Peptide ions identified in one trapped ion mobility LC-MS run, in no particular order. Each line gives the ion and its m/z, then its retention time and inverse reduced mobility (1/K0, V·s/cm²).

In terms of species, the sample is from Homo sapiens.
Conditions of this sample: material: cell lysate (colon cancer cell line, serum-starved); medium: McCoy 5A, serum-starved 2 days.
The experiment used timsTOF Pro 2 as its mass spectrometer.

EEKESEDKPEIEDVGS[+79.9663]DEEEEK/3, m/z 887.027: 17.6 min, 1/K0 0.975
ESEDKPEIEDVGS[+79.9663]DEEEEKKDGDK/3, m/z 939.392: 14.9 min, 1/K0 0.958
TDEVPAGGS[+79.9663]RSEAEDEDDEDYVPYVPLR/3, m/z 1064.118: 38.2 min, 1/K0 1.030
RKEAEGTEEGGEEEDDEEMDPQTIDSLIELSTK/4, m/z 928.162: 41.3 min, 1/K0 0.906
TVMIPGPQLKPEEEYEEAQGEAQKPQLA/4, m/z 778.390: 35.6 min, 1/K0 0.973
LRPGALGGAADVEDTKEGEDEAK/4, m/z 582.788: 17.9 min, 1/K0 0.845
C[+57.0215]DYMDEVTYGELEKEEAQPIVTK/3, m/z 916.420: 36.9 min, 1/K0 0.990
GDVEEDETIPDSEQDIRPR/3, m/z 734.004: 23.3 min, 1/K0 0.871
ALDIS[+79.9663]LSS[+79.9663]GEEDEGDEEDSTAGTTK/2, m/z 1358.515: 37.2 min, 1/K0 1.265
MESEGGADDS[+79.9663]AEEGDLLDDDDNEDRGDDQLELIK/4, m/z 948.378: 39.7 min, 1/K0 1.083
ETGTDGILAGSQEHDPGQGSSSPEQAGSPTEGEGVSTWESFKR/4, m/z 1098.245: 31.0 min, 1/K0 1.107
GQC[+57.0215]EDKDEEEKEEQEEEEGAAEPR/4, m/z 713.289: 12.3 min, 1/K0 0.823
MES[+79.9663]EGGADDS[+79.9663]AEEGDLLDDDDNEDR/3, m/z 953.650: 35.1 min, 1/K0 0.950
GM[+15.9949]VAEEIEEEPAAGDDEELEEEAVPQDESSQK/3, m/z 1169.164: 33.0 min, 1/K0 1.111
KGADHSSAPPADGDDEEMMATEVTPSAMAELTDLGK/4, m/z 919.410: 41.5 min, 1/K0 0.951
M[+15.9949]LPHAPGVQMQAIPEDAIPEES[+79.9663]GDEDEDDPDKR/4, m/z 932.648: 35.0 min, 1/K0 1.038